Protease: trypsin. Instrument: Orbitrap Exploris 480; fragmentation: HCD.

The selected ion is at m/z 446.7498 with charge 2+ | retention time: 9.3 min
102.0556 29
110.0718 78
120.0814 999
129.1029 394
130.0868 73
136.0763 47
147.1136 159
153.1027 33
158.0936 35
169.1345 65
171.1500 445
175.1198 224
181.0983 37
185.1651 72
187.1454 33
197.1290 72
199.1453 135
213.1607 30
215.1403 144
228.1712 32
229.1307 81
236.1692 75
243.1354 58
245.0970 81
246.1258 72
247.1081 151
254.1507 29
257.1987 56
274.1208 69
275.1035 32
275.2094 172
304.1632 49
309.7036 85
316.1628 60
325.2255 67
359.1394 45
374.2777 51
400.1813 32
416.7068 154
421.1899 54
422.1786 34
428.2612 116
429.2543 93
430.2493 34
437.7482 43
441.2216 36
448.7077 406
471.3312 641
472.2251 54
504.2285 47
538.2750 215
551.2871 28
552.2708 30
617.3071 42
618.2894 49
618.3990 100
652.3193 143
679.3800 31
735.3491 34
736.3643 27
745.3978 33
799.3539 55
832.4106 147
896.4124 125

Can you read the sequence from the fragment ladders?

Precursor record: m/z 446.7498 | charge 2+ | neutral mass 891.485 Da.

y series, reading in from the C-terminus, initial value water plus a proton (19.018):
y1 147.1136: +128.0958 = K
y2 275.2094: +128.0958 = K
y3 374.2777: +99.0683 = V
y4 471.3312: +97.0535 = P
y5 618.3990: +147.0678 = F
Subtracting the last y ion from MH+: 274.09 = a gap of unknown composition

b series (read from the N-terminus; start 1.007, a proton):
b 275.1035: +274.0962 = a gap of unknown composition
b 618.2894: +343.1859 = a gap of unknown composition
Whole peptide (MH+, less water) minus the last b ion: 256.19 = tentatively K + K

Combined: {274.0962}FPVKK. These steps give only the mass of each gap.

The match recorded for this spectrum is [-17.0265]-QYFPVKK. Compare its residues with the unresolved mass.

[-17.0265]-QY accounts for the 274.0962 gap (calc. 274.095).
The peptide's calculated mass is 891.485 Da.

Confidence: 0.99
Peak labels:
F immonium	120.08
y1-18	129.10
y1-17	130.09
Y immonium	136.08
y1	147.11
y4^2	236.17
a2	247.11
y2-18	257.20
b2	275.10
y2	275.21
y5^2	309.70
internal PVK	325.23
y3	374.28
parent-18^2	437.75
y4	471.33
b5	618.29
y5	618.40
Probably co-isolated: VVLEPM[+15.9949]NPHER, 3+, precursor 446.23. Ions: y1 175.12, b2 199.15, y2 304.16, y3 441.22, y4 538.28, y5 652.32, y6 799.35, y7 896.41